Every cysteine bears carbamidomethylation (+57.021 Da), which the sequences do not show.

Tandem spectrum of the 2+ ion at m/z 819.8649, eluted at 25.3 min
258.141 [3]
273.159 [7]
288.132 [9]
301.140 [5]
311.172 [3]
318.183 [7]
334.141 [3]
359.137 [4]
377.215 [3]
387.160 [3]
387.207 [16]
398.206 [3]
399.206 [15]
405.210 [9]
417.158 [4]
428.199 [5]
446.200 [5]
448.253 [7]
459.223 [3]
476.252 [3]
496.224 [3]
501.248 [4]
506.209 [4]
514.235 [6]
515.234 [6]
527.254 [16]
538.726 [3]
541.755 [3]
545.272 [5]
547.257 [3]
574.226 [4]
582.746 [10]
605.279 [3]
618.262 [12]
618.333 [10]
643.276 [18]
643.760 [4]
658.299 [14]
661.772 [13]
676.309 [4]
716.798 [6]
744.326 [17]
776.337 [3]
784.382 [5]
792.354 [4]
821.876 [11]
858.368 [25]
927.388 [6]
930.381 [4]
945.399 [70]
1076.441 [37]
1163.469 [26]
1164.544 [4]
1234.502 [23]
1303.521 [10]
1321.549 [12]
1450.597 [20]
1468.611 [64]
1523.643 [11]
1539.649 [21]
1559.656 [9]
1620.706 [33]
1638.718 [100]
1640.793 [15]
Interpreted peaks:
mz,ion
318.183,b3
377.215,a4
387.207,b4-H2O
399.206,y3
405.210,b4
448.253,a5
476.252,b5
496.224,y4-H2O
514.235,y4
538.726,y9²⁺
545.272,b6-H2O
643.276,y5
676.309,b7-H2O
744.326,y6
858.368,y7
927.388,y8-H2O
945.399,y8
1076.441,y9
1163.469,y10
1234.502,y11
1303.521,y12-H2O
1321.549,y12
1450.597,y13-H2O
1468.611,y13
1539.649,y14
1638.718,prec
Candidate peptides:
1) VAFSASMSNTEDSHR: 99%
Chemical formula: C66H103N21O26S; Monoisotopic mass: 1637.7104 Da; Mass error: +3.0 ppm; Backbone bonds with an ion: 12 of 14; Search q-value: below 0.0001; Precursor neutral mass: 1637.715 Da

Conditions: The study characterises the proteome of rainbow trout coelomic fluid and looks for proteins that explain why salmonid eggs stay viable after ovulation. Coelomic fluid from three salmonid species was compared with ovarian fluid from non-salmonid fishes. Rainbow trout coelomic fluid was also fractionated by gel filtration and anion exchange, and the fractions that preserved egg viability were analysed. Digest: trypsin. Spectra were acquired on timsTOF Pro.